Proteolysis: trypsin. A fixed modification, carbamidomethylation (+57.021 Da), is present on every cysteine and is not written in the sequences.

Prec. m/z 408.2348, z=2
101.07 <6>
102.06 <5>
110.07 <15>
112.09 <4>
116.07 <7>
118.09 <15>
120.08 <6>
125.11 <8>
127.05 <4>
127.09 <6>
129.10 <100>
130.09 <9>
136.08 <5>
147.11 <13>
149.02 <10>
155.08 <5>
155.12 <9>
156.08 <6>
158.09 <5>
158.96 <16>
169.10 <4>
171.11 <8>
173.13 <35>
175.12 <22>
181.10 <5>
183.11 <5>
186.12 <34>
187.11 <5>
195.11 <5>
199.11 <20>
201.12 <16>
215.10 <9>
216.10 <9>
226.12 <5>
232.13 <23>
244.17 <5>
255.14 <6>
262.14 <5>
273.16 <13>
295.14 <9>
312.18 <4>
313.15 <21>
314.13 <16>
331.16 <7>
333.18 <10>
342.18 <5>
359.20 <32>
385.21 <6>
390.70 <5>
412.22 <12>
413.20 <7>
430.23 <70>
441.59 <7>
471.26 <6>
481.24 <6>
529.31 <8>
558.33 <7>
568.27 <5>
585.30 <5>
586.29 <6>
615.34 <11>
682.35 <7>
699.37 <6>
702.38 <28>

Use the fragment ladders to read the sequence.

The precursor ion at m/z 408.2348 carries charge 2+, so its neutral mass is 814.455 Da.

Beginning at water plus a proton (19.018), read the y ions from the C-terminus:
y1 118.09: +99.07 = V
y2 232.13: +114.04 = N
y3 333.18: +101.05 = T
y4 430.23: +97.05 = P
y5 558.33: +128.10 = K
y6 615.34: +57.01 = G
y7 702.38: +87.04 = S
Last y ion to MH+: 113.08 = L/I

Match = LSGKPTNV, mass (calc.) = 814.455 Da. Telling L from I takes more than these masses.

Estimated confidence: almost certain
Assignments: y1 = 118.09, a2 = 173.13, b2-18 = 183.11, b2 = 201.12, y2-17 = 215.10, y2 = 232.13, internal SGK-18 = 255.14, internal SGK = 273.16, internal PTN-18 = 295.14, internal PTN = 313.15, y3 = 333.18, y4-18 = 412.22, y4-17 = 413.20, y4 = 430.23, y5 = 558.33, y6 = 615.34, y7 = 702.38